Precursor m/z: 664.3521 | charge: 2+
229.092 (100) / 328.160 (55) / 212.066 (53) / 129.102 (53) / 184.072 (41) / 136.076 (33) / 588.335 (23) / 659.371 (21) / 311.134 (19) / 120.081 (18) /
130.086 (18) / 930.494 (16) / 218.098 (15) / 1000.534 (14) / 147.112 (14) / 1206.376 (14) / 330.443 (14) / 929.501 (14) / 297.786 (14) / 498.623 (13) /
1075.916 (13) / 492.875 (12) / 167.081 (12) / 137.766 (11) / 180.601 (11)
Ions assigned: y1-H2O+ = 129.102, y1-NH3+ = 130.086, y1+ = 147.112, b2-NH3+ = 212.066, b2+ = 229.092, b3-NH3+ = 311.134, b3+ = 328.160, y5+ = 588.335, y6+ = 659.371, y9+ = 929.501, y10+ = 1000.534
Ranked matches:
1) NNVANGVANDVLK, probability 0.99
Modifications: none; Molecular formula: C55H94N18O20; Error: +0.4 ppm; Cleavages seen: 6 of 12; Source protein: Uncharacterized protein (AFUA_4G09310, Q4WPH8); Protein positions: 184-196; Neutral mass: 1326.690 Da; Cleavage: one end was not made by the enzyme

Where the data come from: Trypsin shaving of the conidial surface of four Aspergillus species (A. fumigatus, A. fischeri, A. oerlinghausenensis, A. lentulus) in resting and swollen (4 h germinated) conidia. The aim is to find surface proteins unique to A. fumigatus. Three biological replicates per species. Sample conditions: material: conidial surface peptides (trypsin shaving); medium: potato dextrose agar. Enzymatic digestion was performed using trypsin. MS used: Q Exactive HF.